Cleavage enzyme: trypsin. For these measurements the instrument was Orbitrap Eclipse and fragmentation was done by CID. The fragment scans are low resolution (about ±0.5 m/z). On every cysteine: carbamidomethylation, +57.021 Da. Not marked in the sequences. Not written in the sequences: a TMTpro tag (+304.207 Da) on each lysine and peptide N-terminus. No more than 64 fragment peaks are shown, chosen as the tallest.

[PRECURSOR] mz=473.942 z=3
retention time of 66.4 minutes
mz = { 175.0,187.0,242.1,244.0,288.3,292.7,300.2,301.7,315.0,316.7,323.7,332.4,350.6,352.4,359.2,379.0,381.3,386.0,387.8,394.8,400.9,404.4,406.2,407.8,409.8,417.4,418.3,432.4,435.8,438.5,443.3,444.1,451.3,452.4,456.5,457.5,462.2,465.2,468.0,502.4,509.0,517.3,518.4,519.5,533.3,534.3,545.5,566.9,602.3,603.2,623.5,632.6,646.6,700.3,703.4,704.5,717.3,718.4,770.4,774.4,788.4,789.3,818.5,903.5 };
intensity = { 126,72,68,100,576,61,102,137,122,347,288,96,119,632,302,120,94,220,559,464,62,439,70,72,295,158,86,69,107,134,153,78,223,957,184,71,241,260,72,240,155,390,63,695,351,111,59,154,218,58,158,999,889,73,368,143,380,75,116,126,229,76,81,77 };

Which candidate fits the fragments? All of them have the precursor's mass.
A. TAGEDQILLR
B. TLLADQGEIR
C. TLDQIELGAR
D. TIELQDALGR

B
Matched b and y ions stand at 7 for A, 15 for B, 5 for C and 4 for D.

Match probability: 99%
Peak assignments:
175.0	y(1)
288.3	y(2)
417.4	y(3)
602.3	y(5)
301.7	y(5)^2+
717.3	y(6)
359.2	y(6)^2+
788.4	y(7)
394.8	y(7)^2+
451.3	y(8)^2+
406.2	b(1)
519.5	b(2)
632.6	b(3)
703.4	b(4)
818.5	b(5)
409.8	b(5)^2+
502.4	b(7)^2+
566.9	b(8)^2+
623.5	b(9)^2+
292.7	y(5)-H2O^2+
700.3	y(6)-NH3
770.4	y(7)-H2O
400.9	b(5)-H2O^2+
468.0	precursor-H2O^3+
603.2	y(5) M+1
704.5	b(4) M+1
718.4	y(6) M+1
789.3	y(7) M+1